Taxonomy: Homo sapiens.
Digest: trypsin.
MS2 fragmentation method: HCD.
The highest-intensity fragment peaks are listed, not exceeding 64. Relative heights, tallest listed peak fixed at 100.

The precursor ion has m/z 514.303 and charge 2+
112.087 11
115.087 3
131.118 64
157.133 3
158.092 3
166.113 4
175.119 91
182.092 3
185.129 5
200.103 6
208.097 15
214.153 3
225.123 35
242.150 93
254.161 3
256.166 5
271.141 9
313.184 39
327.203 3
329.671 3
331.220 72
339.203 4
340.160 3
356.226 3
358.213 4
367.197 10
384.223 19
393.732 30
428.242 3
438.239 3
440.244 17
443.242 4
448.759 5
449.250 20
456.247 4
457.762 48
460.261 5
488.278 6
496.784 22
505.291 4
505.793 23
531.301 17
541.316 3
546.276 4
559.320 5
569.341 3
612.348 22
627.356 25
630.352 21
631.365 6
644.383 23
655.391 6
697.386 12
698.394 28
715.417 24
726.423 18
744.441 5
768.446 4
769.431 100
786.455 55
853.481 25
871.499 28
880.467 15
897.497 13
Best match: LQAALAERR (0.99)
PTMs: none
Calculated mass: 1026.5934 Da
Cleavages seen: 8 of 8
Source protein: Tubulin-specific chaperone C (TBCC, Q15814)
Residues: 120-128
Protein's organism: Homo sapiens
Observed mass: 1026.591 Da
Peak assignments: immonium R-NH3 (112.087) | internal AL-CO (157.133) | y(1)-NH3 (158.092) | y(1) (175.119) | internal AL (185.129) | internal QA (200.103) | a(2) (214.153) | b(2)-NH3 (225.123) | b(2) (242.150) | internal AAL (256.166) | internal QAA (271.141) | b(3) (313.184) | internal AALA (327.203) | y(2) (331.220) | a(4) (356.226) | y(6)++ (358.213) | b(4)-NH3 (367.197) | b(4) (384.223) | y(7)++ (393.732) | y(8)-H2O++ (448.759) | y(8)-NH3++ (449.250) | y(8)++ (457.762) | y(3) (460.261) | precursor-H2O++ (505.291) | precursor-NH3++ (505.793) | y(4) (531.301) | y(5)-NH3 (627.356) | y(5) (644.383) | b(7) (697.386) | y(6)-NH3 (698.394) | y(6) (715.417) | y(7)-H2O (768.446) | y(7)-NH3 (769.431) | y(7) (786.455) | b(8) (853.481) | y(8)-NH3 (897.497)